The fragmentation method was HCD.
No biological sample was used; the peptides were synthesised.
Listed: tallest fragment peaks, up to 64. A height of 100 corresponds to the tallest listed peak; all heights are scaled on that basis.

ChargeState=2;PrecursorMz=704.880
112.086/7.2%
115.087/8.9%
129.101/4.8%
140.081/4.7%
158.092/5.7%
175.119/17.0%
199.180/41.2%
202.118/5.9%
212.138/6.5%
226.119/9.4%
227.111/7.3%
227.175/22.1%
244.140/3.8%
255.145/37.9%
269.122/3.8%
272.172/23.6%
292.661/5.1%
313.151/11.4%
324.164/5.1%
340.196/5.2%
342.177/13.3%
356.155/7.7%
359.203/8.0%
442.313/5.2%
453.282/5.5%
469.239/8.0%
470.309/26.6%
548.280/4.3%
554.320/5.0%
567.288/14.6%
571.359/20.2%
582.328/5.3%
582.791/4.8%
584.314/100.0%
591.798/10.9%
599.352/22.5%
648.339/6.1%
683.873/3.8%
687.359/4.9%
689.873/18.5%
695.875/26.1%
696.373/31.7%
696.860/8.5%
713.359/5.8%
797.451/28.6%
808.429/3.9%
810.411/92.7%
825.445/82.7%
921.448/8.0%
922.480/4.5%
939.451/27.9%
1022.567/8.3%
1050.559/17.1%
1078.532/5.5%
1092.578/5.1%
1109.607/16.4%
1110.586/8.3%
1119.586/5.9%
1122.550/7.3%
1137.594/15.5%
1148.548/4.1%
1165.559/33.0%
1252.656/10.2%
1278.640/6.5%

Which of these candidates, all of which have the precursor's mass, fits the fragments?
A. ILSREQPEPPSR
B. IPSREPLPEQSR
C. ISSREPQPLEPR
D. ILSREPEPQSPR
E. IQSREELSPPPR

Option: D; peptide: ILSREPEPQSPR. Tally of matched b and y ions: 11 for A, 2 for B, 4 for C, 16 for D and 5 for E.

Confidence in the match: 99%
Labelled peaks:
584.314 → y5
810.411 → y7
825.445 → b7
199.180 → a2
255.145 → y2-NH3
1165.559 → y10-NH3
696.373 → prec-NH3 2+
797.451 → a7
939.451 → y8
470.309 → b4
695.875 → prec-H2O 2+
272.172 → y2
599.352 → b5
227.175 → b2
571.359 → a5
1050.559 → b9
175.119 → y1
1137.594 → b10
567.288 → y5-NH3
342.177 → y3-NH3
313.151 → int(PQS)
591.798 → y10 2+
226.119 → int(PQ)
1022.567 → a9
921.448 → y8-H2O
359.203 → y3
112.086 → imm. R-NH3
1278.640 → y11-NH3
648.339 → y11 2+
1119.586 → b10-H2O
713.359 → y6
158.092 → y1-NH3
1078.532 → y9-NH3
453.282 → b4-NH3
582.328 → b5-NH3
442.313 → a4
340.196 → b6-NH3 2+
582.791 → y10-H2O 2+
548.280 → y9 2+
244.140 → int(SR)